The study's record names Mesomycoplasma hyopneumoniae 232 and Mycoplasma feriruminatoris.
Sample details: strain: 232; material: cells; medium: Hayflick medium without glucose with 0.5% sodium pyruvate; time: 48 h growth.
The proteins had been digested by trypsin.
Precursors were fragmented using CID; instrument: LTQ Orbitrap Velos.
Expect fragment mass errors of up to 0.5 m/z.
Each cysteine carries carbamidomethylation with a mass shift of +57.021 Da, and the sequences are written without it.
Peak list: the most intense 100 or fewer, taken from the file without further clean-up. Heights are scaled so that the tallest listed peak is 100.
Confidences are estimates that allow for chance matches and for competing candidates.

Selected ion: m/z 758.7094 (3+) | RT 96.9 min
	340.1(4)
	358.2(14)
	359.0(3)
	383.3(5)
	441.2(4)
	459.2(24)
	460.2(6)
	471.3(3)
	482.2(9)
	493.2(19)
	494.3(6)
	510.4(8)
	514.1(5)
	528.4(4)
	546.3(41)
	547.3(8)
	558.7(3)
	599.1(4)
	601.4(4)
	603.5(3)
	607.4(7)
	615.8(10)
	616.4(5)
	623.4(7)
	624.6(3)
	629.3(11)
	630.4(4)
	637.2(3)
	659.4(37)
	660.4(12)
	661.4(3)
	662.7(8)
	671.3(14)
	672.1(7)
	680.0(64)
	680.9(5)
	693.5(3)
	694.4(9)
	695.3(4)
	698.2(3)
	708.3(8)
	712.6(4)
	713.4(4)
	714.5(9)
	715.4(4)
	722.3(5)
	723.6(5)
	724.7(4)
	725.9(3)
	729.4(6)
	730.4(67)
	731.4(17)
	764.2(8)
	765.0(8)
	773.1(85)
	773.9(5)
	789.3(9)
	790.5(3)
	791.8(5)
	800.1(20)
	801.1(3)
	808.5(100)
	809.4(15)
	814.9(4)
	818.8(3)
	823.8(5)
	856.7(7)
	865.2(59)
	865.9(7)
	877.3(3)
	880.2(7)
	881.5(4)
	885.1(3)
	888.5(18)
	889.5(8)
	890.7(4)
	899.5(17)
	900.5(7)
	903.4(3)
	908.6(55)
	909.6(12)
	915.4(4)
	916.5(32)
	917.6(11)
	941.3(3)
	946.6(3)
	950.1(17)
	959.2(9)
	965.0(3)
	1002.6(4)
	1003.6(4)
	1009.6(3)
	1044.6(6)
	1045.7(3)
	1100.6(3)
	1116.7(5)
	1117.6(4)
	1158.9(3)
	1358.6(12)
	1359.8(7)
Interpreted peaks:
mz,ion
358.2,y3
459.2,y4
546.3,y5
659.4,y6
730.4,y7
916.5,y8
946.6,y16++
383.3,b3
482.2,b4
629.3,b5
789.3,b6
888.5,b7
1002.6,b8
1116.7,b9
615.8,b10++
1358.6,b11
680.0,b11++
773.1,b12++
808.5,b13++
865.2,b14++
908.6,b15++
959.2,b16++
441.2,y4-H2O
713.4,y7-NH3
950.1,b16-H2O++
899.5,b15-H2O++ or y8-NH3
359.0,y3 13C
460.2,y4 13C
547.3,y5 13C
630.4,b5 13C
660.4,y6 13C
731.4,y7 13C
790.5,b6 13C
889.5,b7 13C
917.6,y8 13C
1117.6,b9 13C
1359.8,b11 13C
Rank 1: WPVVFCVNNNQWAISTPNK (prob. 99%)
Precursor mass error: +0.5 ppm | Cleavages seen: 14 of 18 | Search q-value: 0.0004 | Species: Mesomycoplasma hyopneumoniae | Measured neutral mass: 2273.106 Da | Order not shown by the fragments: W1-V3, P17-K19